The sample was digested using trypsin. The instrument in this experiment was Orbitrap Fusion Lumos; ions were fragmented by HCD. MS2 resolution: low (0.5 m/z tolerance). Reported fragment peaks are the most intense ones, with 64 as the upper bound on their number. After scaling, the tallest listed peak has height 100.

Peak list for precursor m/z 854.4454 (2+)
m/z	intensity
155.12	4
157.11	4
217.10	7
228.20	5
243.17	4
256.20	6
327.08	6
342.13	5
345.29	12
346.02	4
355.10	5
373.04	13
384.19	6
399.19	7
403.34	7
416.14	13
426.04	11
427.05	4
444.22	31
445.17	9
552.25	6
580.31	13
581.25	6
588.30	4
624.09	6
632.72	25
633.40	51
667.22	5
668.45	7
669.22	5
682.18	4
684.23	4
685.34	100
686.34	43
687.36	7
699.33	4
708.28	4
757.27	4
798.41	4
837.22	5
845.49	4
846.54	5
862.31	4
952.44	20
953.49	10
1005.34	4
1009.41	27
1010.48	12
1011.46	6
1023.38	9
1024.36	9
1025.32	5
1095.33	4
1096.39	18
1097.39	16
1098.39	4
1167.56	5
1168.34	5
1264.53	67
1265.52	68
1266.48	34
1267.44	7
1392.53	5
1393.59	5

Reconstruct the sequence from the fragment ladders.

The precursor sits at m/z 854.4454 with charge 2+, so the neutral mass is 1706.876 Da.

The y-ion series, read from the C-terminus, with a start of 19.018 (water plus a proton):
y 155.12: +136.10 = a gap of unknown composition
y 256.20: +101.08 = T
y 403.34: +147.14 = F
y 588.30: +184.96 = a gap (could be A + N, or G + K/Q, in either order)
y 685.34: +97.04 = P
y 798.41: +113.07 = L/I
y 952.44: +154.03 = a gap (could be G + P, in either order)
y 1009.41: +56.97 = G
y 1096.39: +86.98 = S
y 1167.56: +71.17 = A
y 1264.53: +96.97 = P
y 1392.53: +128.00 = a gap (could be K/Q, or A + G, in either order)
Gap from the last y ion to MH+: 315.35 = a gap (could be E + W, in either order)

b ladder, read from the N-terminal end, beginning with a proton (1.007):
b2 217.10: +216.09 = a gap (could be D + T, or E + S, in either order)
b 373.04: +155.94 = a gap (could be R, or G + V, in either order)
b 444.22: +71.18 = A
b 699.33: +255.11 = a gap (could be R + V, in either order)
b 1023.38: +324.05 = a gap of unknown composition

Joining the ladders at b 217.10 and y 1392.53: 99.26 = V
Joining the ladders at b 373.04 and y 1392.53: 56.68 = G

That gives <216.09>VGAPASG<154.03>LP<184.96>FT<136.10>; these steps do not settle the rest. I and L are not distinguished.

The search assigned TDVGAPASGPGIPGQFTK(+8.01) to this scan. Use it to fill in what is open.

216.09: TD, 216.075 by calculation
154.03: PG, 154.074 by calculation
184.96: GQ, 185.080 by calculation
136.10: K(+8.01), 136.109 by calculation
The peptide's calculated mass is 1706.872 Da.

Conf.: 99%
Annotated peaks: 155.12 y1 +K(+8.01), 256.20 y2 +T, 403.34 y3 +F, 588.30 y5 +GQ, 685.34 y6 +P, 798.41 y7 +I, 952.44 y9 +PG, 1009.41 y10 +G, 1096.39 y11 +S, 1167.56 y12 +A, 1264.53 y13 +P, 632.72 y13++, 1392.53 y15 +GA, 217.10 b2 +TD, 373.04 b4 +VG, 444.22 b5 +A, 699.33 b8 +PAS, 1023.38 b12, 667.22 y6-H2O, 837.22 y8-H2O, 355.10 b4-H2O, 426.04 b5-H2O, 1005.34 b12-H2O, 345.29 a4, 416.14 a5, 845.49 precursor-H2O++, 427.05 b5-H2O iso1, 445.17 b5 iso1, 686.34 y6 iso1, 953.49 y9 iso1, 1010.48 y10 iso1, 1393.59 y15 iso1